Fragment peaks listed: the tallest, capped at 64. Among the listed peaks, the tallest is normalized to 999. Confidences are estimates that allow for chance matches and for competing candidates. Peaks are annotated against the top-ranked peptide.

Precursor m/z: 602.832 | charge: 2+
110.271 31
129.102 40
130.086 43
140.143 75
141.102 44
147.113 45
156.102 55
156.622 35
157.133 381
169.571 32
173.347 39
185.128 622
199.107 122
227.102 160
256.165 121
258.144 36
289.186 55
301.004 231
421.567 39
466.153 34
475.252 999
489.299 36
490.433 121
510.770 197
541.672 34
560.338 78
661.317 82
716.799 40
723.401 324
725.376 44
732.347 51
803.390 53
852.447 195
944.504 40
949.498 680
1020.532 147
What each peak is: 147.113: y(1); 289.186: y(3); 489.299: y(4); 560.338: y(5); 723.401: y(6); 852.447: y(7); 949.498: y(8); 475.252: y(8)^2+; 1020.532: y(9); 510.770: y(9)^2+; 185.128: b(2); 256.165: b(3); 129.102: y(1)-H2O; 130.086: y(1)-NH3; 157.133: a(2); 199.107: internal PE-CO; 227.102: internal PE; 661.317: internal PEYAK(lac)
Call: ALAPEYAK(lac)AAK
Match confidence: 0.90
Modified residues: lactylation on K8 | Share of listed intensity explained: 81% | Bonds covered: 8 of 10 | Stretches of unproven order: A1-L2

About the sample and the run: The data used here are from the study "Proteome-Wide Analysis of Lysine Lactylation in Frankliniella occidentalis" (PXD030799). The biological material was derived from Frankliniella sp. BIOUG14947-G11. Protease: trypsin. Peptides were fragmented with HCD and the spectra were recorded on Q Exactive HF.